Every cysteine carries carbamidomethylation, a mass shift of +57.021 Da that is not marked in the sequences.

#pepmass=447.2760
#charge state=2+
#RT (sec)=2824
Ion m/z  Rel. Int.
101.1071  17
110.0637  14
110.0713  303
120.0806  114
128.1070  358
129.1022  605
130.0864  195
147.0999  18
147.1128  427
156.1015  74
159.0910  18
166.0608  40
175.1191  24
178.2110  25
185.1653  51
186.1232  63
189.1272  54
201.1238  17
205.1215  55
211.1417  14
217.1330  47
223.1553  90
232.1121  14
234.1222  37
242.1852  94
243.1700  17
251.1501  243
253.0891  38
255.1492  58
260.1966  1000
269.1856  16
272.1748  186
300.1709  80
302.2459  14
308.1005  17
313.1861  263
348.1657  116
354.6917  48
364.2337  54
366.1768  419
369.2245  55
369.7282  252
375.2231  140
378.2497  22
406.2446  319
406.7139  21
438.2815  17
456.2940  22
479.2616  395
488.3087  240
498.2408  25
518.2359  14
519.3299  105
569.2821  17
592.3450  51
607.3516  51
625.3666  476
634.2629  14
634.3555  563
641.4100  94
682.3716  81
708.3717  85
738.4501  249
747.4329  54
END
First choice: [+42.0106]-IIHLDLK, 30%; or [+42.0106]-LLHLDLK, 30%; or [+42.0106]-ILHLDLK, 30%
Measured neutral mass: 892.537 Da
Peak labels, taking the likeliest candidate: 147.1128 y1; 260.1966 y2; 375.2231 y3; 488.3087 y4; 625.3666 y5; 313.1861 y5^2+; 738.4501 y6; 369.7282 y6^2+; 156.1015 b1; 269.1856 b2; 406.2446 b3; 519.3299 b4; 634.3555 b5; 747.4329 b6; 129.1022 y1-18; 130.0864 y1-17; 242.1852 y2-18; 243.1700 y2-17; 607.3516 y5-18; 128.1070 a1; 378.2497 a3; 223.1553 int IH-28; 251.1501 int IH; 364.2337 int IHL; 366.1768 int HLD; 479.2616 int IHLD; 101.1071 imm K; 110.0713 imm H

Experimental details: Sample details: run type: standard; material: synthetic tryptic peptide pool. The spectra come from Orbitrap Fusion ETD, and fragmentation was by HCD. The peptides are synthetic standards.